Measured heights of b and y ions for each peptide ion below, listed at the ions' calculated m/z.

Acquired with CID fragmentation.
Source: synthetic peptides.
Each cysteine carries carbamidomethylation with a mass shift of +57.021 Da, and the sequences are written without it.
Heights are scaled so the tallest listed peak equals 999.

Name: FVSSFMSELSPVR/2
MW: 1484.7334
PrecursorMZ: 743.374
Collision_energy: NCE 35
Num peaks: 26
247.144 81 b2
274.187 9 y2
334.176 39 b3
371.240 586 y3
394.219 14 y7++
421.208 16 b4
458.272 999 y4
533.273 31 y9++
568.277 88 b5
571.356 277 y5
620.306 111 y11++
669.840 35 y12++
699.317 175 b6
700.399 224 y6
786.349 54 b7
787.431 518 y7
915.392 99 b8
918.471 550 y8
1028.476 435 b9
1065.540 191 y9
1115.508 303 b10
1152.572 125 y10
1212.561 5 b11
1239.604 503 y11
1311.629 54 b12
1338.672 15 y12

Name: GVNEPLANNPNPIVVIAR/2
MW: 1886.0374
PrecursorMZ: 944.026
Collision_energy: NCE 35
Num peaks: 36
271.140 1 b3
359.240 76 y3
400.183 17 b4
458.309 187 y4
489.808 5 y9++
497.235 6 b5
546.830 1 y10++
557.377 80 y5
610.320 41 b6
639.370 17 y12++
670.461 13 y6
681.357 111 b7
695.912 14 y13++
744.438 702 y14++
767.514 165 y7
795.400 122 b8
808.960 73 y15++
865.981 115 y16++
881.557 48 y8
909.442 252 b9
915.515 5 y17++
978.609 999 y9
1006.495 10 b10
1092.652 374 y10
1120.538 58 b11
1206.695 317 y11
1217.591 4 b12
1277.732 205 y12
1330.675 44 b13
1390.817 26 y13
1429.743 128 b14
1487.869 190 y14
1528.812 98 b15
1616.912 1 y15
1641.896 70 b16
1712.933 50 b17

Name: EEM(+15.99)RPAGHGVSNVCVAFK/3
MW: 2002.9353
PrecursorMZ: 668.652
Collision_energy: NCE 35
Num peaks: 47
183.113 1 y3++
232.647 5 y4++
259.092 6 b2
294.181 54 y2
330.145 4 b5++
362.197 10 y6++
365.218 45 y3
394.174 10 b7++
406.128 7 b3
419.218 6 y7++
462.703 167 b8++
462.734 167 y8++
464.287 38 y4
491.214 237 b9++
512.268 18 y9++
540.748 208 b10++
540.779 208 y10++
562.229 46 b4
584.264 68 b11++
609.308 107 y11++
624.317 216 y5
637.819 170 y12++
641.286 999 b12++
659.282 327 b5
673.338 8 y13++
690.820 120 b13++
723.386 98 y6
730.319 35 b6
770.835 73 b14++
787.340 60 b7
799.915 75 y15++
820.369 104 b15++
837.429 110 y7
855.888 244 b16++
873.432 61 y16++
924.399 445 b8
924.461 445 y8
929.422 180 b17++
937.954 20 y17++
981.421 14 b9
1023.529 72 y9
1080.489 243 b10
1080.551 243 y10
1217.609 5 y11
1274.631 2 y12
1281.564 2 b12
1442.721 2 y14

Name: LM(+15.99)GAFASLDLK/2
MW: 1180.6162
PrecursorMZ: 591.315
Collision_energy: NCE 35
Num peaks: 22
260.197 104 y2
261.127 158 b2
288.174 1 y5++
318.148 60 b3
375.224 47 y3
389.185 101 b4
397.226 12 y7++
461.256 2 y9++
488.308 46 y4
534.773 187 y10++
536.254 64 b5
575.340 184 y5
607.291 32 b6
646.377 248 y6
694.323 9 b7
793.445 397 y7
807.407 18 b8
864.483 65 y8
921.504 999 y9
922.434 576 b9
1035.518 18 b10
1068.539 25 y10

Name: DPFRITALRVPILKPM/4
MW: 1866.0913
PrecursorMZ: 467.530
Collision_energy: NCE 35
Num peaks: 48
150.058 1 y1
188.107 1 y3++
213.087 26 b2
244.649 4 y4++
247.111 48 y2
258.632 29 b4++
301.191 23 y5++
315.174 18 b5++
318.537 5 y8+++
349.717 12 y6++
357.542 13 b9+++
360.155 8 b3
365.698 121 b6++
375.206 9 y3
379.911 10 y10+++
390.565 28 b10+++
399.251 1 y7++
401.216 19 b7++
413.593 26 y11+++
422.915 15 b11+++
451.288 32 y12+++
457.758 4 b8++
477.302 10 y8++
488.290 52 y4
498.305 4 b13+++
516.257 50 b4
533.844 110 y9++
535.809 9 b9++
541.003 11 b14+++
552.344 999 y14+++
569.362 201 y10++
573.354 6 b15+++
584.695 30 y15+++
585.343 91 b10++
601.374 6 y5
619.886 187 y11++
629.341 30 b5
633.870 2 b11++
676.428 24 y12++
690.411 12 b12++
698.427 5 y6
730.388 5 b6
746.954 11 b13++
797.495 1 y7
801.425 2 b7
811.001 3 b14++
859.527 1 b15++
953.596 1 y8

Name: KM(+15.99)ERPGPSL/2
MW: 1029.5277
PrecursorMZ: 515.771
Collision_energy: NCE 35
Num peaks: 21
219.134 8 y2
276.138 28 b2
281.144 3 b4++
316.187 70 y3
329.671 5 b5++
358.181 8 b6++
373.208 26 y4
378.206 2 y7++
405.180 49 b3
406.708 32 b7++
450.224 138 b8++
451.724 112 y8++
470.261 390 y5
561.281 184 b4
626.362 213 y6
658.334 11 b5
715.356 39 b6
755.405 557 y7
812.408 21 b7
899.440 2 b8
902.440 999 y8

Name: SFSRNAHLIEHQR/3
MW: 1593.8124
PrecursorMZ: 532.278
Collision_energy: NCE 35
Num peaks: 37
152.092 11 y2++
175.119 53 y1
220.622 30 y3++
235.108 38 b2
239.624 6 b4++
285.143 19 y4++
303.178 75 y2
322.140 15 b3
332.164 19 b6++
341.685 67 y5++
398.227 177 y6++
400.694 653 b7++
440.236 332 y3
457.236 976 b8++
466.757 89 y7++
478.241 101 b4
502.275 183 y8++
513.778 696 b9++
559.297 19 y9++
569.279 655 y4
578.299 234 b10++
592.284 53 b5
637.347 44 y10++
646.828 78 b11++
663.321 213 b6
680.863 189 y11++
682.363 999 y5
710.858 143 b12++
754.397 34 y12++
795.447 372 y6
800.380 345 b7
913.464 48 b8
932.506 16 y7
1026.548 14 b9
1117.586 2 y9
1155.591 19 b10
1292.649 1 b11